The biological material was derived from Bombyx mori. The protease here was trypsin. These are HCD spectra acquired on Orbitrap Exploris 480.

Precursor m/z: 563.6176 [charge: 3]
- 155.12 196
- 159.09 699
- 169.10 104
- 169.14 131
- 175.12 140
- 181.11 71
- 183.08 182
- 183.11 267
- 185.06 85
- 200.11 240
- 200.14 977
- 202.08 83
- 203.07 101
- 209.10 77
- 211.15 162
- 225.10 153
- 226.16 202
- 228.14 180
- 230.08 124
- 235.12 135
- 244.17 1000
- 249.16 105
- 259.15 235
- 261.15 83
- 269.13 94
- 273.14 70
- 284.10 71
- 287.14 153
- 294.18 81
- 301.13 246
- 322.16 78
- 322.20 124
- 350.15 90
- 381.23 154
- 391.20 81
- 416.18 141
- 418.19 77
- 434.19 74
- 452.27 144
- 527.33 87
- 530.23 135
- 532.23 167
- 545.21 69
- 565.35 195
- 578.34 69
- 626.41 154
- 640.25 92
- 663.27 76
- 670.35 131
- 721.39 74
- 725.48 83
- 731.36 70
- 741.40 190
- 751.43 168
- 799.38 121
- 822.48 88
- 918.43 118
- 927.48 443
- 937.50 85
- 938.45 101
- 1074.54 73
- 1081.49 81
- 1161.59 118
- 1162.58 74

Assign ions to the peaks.
159.09: imm W
200.14: a2
226.16: y2-H2O
228.14: b2
244.17: y2
381.23: y3
391.20: b3
434.19: b7++
452.27: y4
565.35: y5
731.36: y12++
751.43: y6
937.50: y8
1074.54: y9
1161.59: y10

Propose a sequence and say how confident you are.
NLYHSHDAWLAHPK
Conf.: very high

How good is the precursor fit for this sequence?
Theory gives m/z 563.6146; the error is then +5.4 ppm.